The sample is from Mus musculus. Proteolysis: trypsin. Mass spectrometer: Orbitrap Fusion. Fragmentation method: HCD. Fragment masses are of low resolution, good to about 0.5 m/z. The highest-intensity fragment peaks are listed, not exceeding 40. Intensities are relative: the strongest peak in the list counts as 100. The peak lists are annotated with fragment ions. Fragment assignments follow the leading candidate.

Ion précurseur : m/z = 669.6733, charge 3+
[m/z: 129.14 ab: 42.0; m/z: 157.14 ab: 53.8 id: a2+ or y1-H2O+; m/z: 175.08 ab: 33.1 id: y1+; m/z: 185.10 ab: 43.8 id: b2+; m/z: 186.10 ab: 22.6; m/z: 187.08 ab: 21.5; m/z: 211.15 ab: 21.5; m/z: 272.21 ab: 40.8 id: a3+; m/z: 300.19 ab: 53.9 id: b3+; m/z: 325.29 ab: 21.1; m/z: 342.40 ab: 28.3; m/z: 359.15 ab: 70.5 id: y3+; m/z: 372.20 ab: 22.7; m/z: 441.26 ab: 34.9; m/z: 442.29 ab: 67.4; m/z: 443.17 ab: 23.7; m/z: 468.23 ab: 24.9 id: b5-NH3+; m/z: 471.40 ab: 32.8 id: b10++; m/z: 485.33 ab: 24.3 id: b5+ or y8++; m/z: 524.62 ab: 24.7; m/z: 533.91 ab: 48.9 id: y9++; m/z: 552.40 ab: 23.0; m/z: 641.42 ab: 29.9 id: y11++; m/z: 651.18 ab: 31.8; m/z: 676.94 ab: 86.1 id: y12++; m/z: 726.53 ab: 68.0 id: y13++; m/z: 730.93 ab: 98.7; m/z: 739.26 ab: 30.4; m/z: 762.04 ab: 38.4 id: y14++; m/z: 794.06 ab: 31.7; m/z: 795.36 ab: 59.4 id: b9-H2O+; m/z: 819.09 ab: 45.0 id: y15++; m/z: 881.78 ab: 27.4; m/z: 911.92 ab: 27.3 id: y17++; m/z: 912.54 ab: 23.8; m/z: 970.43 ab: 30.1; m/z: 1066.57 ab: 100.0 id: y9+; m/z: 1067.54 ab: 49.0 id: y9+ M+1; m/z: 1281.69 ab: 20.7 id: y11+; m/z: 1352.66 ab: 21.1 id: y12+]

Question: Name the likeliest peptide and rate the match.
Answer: LADANAVASQPHSSWIPSR (confidence 0.99)

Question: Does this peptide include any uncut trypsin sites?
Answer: No.

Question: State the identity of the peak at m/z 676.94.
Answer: m/z: 676.94 | Ion: y12++ | Description: the last 12 residues (ASQPHSSWIPSR), charge 2+

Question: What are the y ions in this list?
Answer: y1, y3, y9, y11, y12, y13, y14, y15 and y17.

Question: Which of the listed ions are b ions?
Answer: b2, b3 and b10.